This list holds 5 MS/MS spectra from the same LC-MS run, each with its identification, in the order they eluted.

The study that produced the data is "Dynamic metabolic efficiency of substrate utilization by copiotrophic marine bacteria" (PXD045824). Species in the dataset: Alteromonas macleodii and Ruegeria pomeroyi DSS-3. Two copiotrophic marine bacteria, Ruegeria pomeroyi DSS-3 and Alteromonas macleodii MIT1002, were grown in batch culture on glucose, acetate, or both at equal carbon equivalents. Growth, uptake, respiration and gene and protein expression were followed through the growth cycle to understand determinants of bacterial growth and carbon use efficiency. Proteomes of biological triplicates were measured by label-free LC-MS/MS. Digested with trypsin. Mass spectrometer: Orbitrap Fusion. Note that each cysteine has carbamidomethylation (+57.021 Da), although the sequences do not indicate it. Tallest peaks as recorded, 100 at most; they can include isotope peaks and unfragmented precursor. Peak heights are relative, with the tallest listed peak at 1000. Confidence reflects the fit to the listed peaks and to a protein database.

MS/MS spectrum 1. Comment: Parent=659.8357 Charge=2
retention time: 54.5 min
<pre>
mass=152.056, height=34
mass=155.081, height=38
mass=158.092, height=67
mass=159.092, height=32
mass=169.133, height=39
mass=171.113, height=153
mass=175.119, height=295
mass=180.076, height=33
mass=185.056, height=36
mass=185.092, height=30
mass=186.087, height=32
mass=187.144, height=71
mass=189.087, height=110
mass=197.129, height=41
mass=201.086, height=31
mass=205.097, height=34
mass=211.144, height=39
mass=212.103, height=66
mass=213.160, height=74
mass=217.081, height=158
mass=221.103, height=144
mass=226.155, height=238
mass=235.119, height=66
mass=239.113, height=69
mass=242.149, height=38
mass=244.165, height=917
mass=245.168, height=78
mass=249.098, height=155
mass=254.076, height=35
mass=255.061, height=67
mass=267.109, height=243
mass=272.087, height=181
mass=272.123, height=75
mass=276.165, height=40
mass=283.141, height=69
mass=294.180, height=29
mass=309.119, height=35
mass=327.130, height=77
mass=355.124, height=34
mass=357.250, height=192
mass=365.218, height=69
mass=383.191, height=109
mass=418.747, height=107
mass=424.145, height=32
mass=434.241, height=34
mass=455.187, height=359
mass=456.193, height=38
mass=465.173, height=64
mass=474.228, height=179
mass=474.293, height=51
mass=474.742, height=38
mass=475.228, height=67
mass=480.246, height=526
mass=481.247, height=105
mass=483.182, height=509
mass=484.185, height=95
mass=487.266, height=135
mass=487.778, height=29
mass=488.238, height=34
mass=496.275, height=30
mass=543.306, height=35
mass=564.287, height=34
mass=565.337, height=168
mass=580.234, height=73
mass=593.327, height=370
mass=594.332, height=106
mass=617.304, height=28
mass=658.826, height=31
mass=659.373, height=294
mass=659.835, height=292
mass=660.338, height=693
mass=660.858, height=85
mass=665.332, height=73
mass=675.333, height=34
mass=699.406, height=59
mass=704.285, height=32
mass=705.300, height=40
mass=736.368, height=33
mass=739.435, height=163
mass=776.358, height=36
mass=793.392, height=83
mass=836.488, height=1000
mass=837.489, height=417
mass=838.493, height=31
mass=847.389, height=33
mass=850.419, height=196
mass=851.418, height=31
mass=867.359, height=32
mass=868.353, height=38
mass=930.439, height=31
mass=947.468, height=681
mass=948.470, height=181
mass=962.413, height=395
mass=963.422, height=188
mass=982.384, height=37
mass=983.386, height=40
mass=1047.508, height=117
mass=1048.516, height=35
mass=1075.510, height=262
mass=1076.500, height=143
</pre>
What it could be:
* SEEHPPVADLPK (confident, 99%)
Ion assignments:
  189.09 a2
  217.08 b2
  226.16 y2-H2O
  244.17 y2
  245.17 y2 13C
  294.18 internal PPV
  357.25 y3
  365.22 internal PPVA
  383.19 internal PVAD
  418.75 y8²⁺
  455.19 a4
  456.19 a4 13C
  465.17 b4-H2O
  480.25 internal PPVAD
  481.25 internal PPVAD 13C
  483.18 b4
  484.19 b4 13C
  496.28 internal PVADL
  543.31 y5
  580.23 b5
  593.33 internal PPVADL
  594.33 internal PPVADL 13C
  659.84 precursor²⁺
  739.44 y7
  776.36 b7
  836.49 y8
  837.49 y8 13C
  838.49 y8 13C2
  847.39 b8
  962.41 b9
  963.42 b9 13C
  1047.51 a10
  1048.52 a10 13C
  1075.51 b10

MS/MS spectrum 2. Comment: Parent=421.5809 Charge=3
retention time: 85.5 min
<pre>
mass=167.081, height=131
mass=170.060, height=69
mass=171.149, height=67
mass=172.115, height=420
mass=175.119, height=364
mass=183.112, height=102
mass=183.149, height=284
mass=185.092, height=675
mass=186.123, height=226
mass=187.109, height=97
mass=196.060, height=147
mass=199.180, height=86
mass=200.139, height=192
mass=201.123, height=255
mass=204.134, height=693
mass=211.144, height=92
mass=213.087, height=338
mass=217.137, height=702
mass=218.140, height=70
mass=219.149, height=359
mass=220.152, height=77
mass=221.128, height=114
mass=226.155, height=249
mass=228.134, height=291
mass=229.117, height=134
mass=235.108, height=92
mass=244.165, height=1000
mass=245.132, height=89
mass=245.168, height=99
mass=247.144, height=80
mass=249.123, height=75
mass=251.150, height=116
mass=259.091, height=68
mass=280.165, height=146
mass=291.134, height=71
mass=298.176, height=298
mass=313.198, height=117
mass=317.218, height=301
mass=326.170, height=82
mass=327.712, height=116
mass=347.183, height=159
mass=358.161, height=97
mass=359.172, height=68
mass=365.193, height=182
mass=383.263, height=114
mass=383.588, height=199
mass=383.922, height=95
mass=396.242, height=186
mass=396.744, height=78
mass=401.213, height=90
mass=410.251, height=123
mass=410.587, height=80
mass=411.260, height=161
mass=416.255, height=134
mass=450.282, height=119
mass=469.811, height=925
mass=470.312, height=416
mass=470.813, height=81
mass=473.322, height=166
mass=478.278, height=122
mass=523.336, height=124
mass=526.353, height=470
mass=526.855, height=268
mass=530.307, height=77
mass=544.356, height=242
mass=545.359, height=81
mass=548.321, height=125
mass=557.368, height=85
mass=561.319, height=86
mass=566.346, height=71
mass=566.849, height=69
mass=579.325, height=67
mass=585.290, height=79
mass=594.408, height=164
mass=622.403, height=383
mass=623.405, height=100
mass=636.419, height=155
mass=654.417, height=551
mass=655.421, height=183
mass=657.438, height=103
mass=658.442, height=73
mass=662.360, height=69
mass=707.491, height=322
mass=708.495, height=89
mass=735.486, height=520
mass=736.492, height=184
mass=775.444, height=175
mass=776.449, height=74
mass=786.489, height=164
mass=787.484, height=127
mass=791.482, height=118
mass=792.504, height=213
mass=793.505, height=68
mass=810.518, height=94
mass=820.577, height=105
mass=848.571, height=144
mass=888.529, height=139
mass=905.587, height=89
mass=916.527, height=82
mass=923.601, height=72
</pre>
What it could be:
* MLNIHPSLLPK (confident, 99%)
Ion assignments:
  217.14 a2
  218.14 a2 13C
  226.16 y2-H2O
  244.17 y2
  245.13 b2
  245.17 y2 13C
  327.71 y6²⁺
  359.17 b3
  396.24 y7²⁺
  396.74 y7²⁺ 13C
  557.37 y5
  566.35 y10²⁺
  566.85 y10²⁺ 13C
  654.42 y6
  655.42 y6 13C
  791.48 y7

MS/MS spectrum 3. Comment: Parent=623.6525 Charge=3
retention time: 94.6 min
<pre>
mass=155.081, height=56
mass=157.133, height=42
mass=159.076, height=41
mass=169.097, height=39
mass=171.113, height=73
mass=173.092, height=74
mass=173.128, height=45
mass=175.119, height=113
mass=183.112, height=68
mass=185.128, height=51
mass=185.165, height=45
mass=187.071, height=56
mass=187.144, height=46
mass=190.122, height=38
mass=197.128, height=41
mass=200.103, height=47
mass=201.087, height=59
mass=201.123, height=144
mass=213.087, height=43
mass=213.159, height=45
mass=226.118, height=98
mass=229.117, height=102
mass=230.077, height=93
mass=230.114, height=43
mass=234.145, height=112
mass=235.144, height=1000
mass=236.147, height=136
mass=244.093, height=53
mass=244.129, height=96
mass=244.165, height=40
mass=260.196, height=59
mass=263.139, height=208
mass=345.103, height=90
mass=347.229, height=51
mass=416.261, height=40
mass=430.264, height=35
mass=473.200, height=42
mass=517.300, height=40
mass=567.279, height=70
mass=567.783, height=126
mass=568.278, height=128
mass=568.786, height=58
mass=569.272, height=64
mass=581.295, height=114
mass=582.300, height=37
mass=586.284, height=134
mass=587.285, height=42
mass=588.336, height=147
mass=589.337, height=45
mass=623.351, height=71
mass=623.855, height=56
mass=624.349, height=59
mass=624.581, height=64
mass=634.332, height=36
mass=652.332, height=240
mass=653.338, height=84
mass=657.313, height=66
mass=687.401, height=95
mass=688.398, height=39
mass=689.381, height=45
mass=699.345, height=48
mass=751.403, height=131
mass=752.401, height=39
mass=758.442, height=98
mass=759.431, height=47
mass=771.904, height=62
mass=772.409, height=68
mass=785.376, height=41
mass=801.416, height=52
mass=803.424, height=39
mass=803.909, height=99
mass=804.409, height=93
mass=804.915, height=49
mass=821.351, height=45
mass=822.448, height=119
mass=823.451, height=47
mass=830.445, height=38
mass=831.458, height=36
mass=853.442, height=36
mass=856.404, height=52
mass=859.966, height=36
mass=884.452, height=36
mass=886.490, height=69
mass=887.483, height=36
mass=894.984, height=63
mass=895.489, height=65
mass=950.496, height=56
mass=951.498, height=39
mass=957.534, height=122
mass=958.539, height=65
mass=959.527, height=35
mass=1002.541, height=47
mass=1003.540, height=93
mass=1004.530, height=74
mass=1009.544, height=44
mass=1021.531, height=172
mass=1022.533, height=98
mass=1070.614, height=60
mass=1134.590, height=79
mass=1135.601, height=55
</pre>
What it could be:
* YVNDDKIAQAVASM(+15.99)LSK (confident, 99%)
Ion assignments:
  234.15 y2
  235.14 a2
  236.15 a2 13C
  263.14 b2
  345.10 internal NDD
  347.23 y3
  430.26 y4-CH4SO
  473.20 internal NDDK
  517.30 y5-CH4SO
  581.30 y5
  582.30 y5 13C
  588.34 y6-CH4SO
  589.34 y6-CH4SO 13C
  652.33 y6
  653.34 y6 13C
  687.40 y7-CH4SO
  688.40 y7-CH4SO 13C
  751.40 y7
  752.40 y7 13C
  758.44 y8-CH4SO
  771.90 y15-CH4SO²⁺
  772.41 y15-CH4SO²⁺ 13C
  803.91 y15²⁺
  804.41 y15²⁺ 13C
  804.92 y15²⁺ 13C2
  853.44 y16²⁺
  950.50 y9
  951.50 y9 13C
  957.53 y10-CH4SO
  958.54 y10-CH4SO 13C
  1021.53 y10
  1022.53 y10 13C
  1070.61 y11-CH4SO

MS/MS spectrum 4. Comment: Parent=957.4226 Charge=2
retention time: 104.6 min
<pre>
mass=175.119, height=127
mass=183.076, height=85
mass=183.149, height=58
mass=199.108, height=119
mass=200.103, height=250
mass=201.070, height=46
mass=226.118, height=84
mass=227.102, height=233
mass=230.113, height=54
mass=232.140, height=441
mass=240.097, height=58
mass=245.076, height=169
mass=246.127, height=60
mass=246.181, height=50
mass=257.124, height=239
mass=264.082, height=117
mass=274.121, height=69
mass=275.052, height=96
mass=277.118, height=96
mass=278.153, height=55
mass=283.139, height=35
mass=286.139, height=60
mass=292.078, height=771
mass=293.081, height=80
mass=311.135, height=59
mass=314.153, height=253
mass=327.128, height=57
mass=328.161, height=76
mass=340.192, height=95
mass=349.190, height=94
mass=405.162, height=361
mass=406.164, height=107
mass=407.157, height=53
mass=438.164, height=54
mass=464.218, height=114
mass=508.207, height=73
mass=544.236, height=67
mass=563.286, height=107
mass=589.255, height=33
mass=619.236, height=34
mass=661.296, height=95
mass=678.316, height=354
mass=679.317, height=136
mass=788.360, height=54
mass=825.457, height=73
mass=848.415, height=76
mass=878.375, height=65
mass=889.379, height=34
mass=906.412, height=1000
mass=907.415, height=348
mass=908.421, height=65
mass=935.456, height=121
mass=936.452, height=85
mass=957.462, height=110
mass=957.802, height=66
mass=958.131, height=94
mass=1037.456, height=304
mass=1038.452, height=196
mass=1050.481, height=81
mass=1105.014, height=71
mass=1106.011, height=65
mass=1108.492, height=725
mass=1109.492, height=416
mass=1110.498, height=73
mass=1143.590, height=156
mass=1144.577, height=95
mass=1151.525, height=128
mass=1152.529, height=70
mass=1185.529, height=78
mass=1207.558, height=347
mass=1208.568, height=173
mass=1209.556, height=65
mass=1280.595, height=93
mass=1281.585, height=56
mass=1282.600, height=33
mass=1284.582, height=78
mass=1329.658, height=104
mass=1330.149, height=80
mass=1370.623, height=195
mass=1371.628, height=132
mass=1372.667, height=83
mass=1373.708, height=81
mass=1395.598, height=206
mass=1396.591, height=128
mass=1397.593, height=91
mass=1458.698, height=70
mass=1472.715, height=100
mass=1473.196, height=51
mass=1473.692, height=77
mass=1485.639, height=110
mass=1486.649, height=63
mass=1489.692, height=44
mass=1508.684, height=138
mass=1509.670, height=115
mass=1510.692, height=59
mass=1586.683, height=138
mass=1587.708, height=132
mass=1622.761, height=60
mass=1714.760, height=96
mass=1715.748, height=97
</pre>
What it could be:
* AQGATDYVAMPMPFSDGR (probable, 90%)
Ion assignments:
  175.12 y1
  183.08 b2-NH3
  200.10 b2
  230.11 internal GAT
  232.14 y2
  240.10 b3-NH3
  257.12 b3
  311.14 b4-NH3
  328.16 b4
  407.16 internal FSDG
  544.24 b6
  661.30 y6-NH3
  678.32 y6
  679.32 y6 13C
  788.36 b8-H2O
  889.38 y8-NH3
  906.41 y8
  907.42 y8 13C
  908.42 y8 13C2
  1037.46 y9
  1038.45 y9 13C
  1108.49 y10
  1109.49 y10 13C
  1110.50 y10 13C2
  1207.56 y11
  1208.57 y11 13C
  1370.62 y12
  1371.63 y12 13C
  1485.64 y13
  1486.65 y13 13C
  1586.68 y14
  1714.76 y16
Probably mixed in: MCILDETDSGLDVDAMK, charge 2, m/z 956.92; its peaks: y2 278.15, b2 292.08, y3 349.19, b3 405.16, y4 464.22, y5 563.29, y8 848.42, y10 1050.48, y11 1151.53, y13 1395.60, y14 1508.68

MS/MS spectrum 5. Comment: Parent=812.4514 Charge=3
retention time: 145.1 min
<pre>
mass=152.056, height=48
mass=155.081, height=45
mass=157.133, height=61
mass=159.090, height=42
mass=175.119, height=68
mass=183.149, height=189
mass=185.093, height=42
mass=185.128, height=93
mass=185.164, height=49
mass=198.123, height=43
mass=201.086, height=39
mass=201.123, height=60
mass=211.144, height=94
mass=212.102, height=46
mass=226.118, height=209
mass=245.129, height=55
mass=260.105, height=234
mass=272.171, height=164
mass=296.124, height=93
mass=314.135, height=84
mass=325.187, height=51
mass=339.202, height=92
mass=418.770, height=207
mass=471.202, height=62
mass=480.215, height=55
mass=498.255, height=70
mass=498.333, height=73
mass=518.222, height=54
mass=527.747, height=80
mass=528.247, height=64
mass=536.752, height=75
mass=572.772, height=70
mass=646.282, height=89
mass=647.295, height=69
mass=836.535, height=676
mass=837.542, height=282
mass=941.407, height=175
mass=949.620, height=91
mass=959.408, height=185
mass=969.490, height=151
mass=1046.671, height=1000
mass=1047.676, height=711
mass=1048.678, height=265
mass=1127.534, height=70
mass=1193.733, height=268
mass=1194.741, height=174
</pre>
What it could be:
* MQSADLPDTLAVFPLPGALLLPR (probable, 90%)
Ion assignments:
  155.08 internal PG
  157.13 internal LA-CO
  175.12 y1
  183.15 internal LP-CO
  185.13 internal LA
  211.14 internal LP
  226.12 internal PGA
  245.13 internal FP
  260.11 b2
  272.17 y2
  296.12 internal PDT-H2O
  314.14 internal PDT
  339.20 internal LPGA
  418.77 y8²⁺
  498.26 internal PDTLA
  498.33 y4
  646.28 b6
  836.54 y8
  837.54 y8 13C
  941.41 b9-H2O
  949.62 y9
  959.41 b9
  1046.67 y10
  1047.68 y10 13C
  1048.68 y10 13C2
  1193.73 y11
  1194.74 y11 13C